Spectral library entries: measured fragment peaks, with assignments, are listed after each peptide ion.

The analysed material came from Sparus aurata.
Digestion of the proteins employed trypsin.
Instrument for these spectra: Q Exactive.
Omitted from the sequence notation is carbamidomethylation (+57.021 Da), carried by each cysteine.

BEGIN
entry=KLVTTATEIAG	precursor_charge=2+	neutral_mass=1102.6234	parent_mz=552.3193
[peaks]
- 86.097 (999) (Imm-L/I)
- 844.475 (310) (b8)
- 84.081 (300) (Imm-K-NH3)
- 147.076 (267) (y2)
- 129.102 (168)
- 132.102 (122)
- 102.055 (115) (Imm-E)
- 84.045 (109) (Imm-E-H2O)
- 440.321 (100)
- 101.071 (80)
- 243.133 (80) (int. EI)
- 183.149 (79)
- 826.465 (79) (b8-H2O)
- 327.238 (76)
- 133.043 (73)
- 136.075 (63)
- 300.154 (62)
- 957.557 (59) (b9)
- 276.064 (58)
- 697.421 (58) (b7-H2O)
- 626.385 (52)
- 186.087 (51)
- 185.128 (50) (int. IA)
- 413.735 (50) (b8-H2O++)
- 346.117 (49)
- 614.386 (49) (b6)
- 347.101 (48)
- 511.359 (47)
- 349.215 (46) (b7-H2O++)
- 242.149 (42) (y3-H2O)
- 412.328 (41)
- 341.253 (41) (b3)
- 197.164 (40)
- 197.128 (40)
- 348.207 (39)
- 460.184 (35)
- 260.160 (34) (y3)
- 715.432 (33) (b7)
- 235.085 (32)
- 309.227 (30)
- 971.493 (29)
- 110.071 (28)
- 612.345 (28)
- 101.107 (26) (a1)
- 231.097 (26) (int. TE)
- 532.181 (25)
- 129.066 (25) (y2-H2O)
- 120.081 (24)
- 157.133 (24) (int. IA-CO)
- 147.112 (24)
- 213.086 (23) (int. TE-H2O)
- 843.435 (22)
- 228.170 (22)
- 155.117 (22)
- 816.483 (22) (a8)
- 712.385 (21)
- 200.175 (21)
- 215.138 (21) (int. EI-CO)
- 786.415 (21)
- 213.159 (20) (int. LV)
- 376.717 (20)
- 116.016 (19)
- 218.058 (19)
- 299.244 (18)
END
Chance of being right: 0.99